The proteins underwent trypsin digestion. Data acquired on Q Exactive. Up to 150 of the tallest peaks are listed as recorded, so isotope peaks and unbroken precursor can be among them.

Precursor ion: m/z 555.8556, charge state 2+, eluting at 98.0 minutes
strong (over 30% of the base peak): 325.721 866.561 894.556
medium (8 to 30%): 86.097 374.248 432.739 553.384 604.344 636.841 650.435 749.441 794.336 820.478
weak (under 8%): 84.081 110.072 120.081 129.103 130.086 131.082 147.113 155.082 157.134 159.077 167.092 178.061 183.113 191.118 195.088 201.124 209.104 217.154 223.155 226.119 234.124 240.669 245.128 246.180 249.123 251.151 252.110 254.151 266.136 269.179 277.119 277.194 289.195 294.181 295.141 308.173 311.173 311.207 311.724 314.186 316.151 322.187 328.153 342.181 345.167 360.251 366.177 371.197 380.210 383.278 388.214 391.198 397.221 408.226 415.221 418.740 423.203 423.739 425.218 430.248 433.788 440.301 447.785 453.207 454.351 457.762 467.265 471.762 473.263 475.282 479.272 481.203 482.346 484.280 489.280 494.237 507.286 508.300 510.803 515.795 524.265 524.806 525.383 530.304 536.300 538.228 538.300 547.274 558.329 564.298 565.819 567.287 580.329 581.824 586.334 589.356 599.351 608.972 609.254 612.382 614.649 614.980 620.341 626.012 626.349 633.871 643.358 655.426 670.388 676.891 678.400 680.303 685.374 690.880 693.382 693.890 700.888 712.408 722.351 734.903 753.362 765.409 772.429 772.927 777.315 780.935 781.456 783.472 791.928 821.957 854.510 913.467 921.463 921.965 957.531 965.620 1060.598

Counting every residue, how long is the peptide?
10 residues.

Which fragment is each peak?
86.097 -> immonium L/I, 120.081 -> immonium F, 217.154 -> y2, 277.194 -> b5^2, 325.721 -> b6^2, 342.181 -> internal PPF, 374.248 -> b7^2, 383.278 -> b3, 440.301 -> internal LRVA, 447.785 -> b8^2, 454.351 -> a4, 482.346 -> b4, 553.384 -> b5, 558.329 -> y5, 650.435 -> b6, 866.561 -> a8, 894.556 -> b8

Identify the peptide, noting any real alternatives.
ILRVAPPFVV (high)

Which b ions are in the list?
b3, b4, b5, b6, b7 and b8.

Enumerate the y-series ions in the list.
y2 and y5.